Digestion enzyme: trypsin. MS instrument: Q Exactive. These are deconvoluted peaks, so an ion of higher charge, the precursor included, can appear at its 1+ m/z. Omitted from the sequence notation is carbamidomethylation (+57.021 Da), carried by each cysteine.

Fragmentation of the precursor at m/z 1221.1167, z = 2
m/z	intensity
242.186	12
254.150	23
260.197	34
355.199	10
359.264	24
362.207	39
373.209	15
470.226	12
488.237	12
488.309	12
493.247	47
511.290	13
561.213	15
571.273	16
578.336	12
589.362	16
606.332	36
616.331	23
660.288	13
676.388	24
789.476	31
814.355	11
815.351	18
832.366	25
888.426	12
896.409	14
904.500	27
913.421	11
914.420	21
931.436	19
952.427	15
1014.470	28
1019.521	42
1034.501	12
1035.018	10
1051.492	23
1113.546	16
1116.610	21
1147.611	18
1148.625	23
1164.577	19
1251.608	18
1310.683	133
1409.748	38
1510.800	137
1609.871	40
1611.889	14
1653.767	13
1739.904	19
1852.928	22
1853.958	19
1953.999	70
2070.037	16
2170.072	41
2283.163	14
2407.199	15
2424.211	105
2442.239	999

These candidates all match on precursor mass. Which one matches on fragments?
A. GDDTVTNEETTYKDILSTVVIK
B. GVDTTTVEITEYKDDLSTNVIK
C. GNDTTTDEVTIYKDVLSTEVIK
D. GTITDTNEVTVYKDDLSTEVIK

D
b and y ions matched: 3 for A, 4 for B, 6 for C and 21 for D.

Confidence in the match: 99%
Annotation: 1510.80: y13; 1310.68: y11; 1954.00: y17; 1019.52: y9; 2170.07: y19; 1609.87: y14; 1409.75: y12; 260.20: y2; 789.48: y7; 1014.47: b10-H2O; 904.50: y8; 832.37: b8; 676.39: y6; 359.26: y3; 254.15: b3-H2O; 914.42: b9-NH3; 931.44: b9; 815.35: b8-NH3; 1147.61: y10; 571.27: b6-H2O; 589.36: y5; 1113.55: b11-H2O; 373.21: b4; 2283.16: y20; 488.24: b5; 470.23: b5-H2O; 242.19: y2-H2O; 488.31: y4; 913.42: b9-H2O; 814.36: b8-H2O; 355.20: b4-H2O; 1035.02: y18++